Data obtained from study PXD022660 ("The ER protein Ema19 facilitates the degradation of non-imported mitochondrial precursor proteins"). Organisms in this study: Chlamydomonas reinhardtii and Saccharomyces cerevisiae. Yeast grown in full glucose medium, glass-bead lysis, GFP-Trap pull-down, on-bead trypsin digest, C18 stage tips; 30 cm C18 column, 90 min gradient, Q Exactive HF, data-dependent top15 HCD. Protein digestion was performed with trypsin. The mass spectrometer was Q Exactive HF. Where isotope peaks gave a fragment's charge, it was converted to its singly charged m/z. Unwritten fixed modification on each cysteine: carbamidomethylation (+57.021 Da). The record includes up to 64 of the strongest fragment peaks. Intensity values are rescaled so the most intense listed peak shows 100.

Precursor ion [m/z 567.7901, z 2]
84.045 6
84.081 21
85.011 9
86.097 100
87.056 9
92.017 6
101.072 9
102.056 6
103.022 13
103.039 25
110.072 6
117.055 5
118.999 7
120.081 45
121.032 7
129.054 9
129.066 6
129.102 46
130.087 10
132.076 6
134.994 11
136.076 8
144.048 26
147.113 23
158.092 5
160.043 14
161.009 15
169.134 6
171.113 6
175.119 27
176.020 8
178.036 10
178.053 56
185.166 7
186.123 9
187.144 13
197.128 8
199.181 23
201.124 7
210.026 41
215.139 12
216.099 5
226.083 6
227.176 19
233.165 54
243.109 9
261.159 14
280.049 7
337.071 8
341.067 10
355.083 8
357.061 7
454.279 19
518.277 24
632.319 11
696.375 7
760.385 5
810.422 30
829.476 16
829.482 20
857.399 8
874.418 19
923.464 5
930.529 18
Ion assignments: 175.119 = y1; 518.277 = y4; 632.319 = y5; 760.385 = y6; 874.418 = y7; 261.159 = b2; 158.092 = y1-NH3; 454.279 = y4-CH4SO; 696.375 = y6-CH4SO; 810.422 = y7-CH4SO; 857.399 = y7-NH3; 233.165 = a2; 84.045 = immonium Q-NH3; 86.097 = immonium L/I; 87.056 = immonium N; 101.072 = immonium Q; 120.081 = immonium F
Possible sequences:
1. FINQNPVM[Oxidation]R, probability 45%
2. FINQNP[Oxidation]VMR, probability 25%
Too few site-determining ions to place the modification firmly.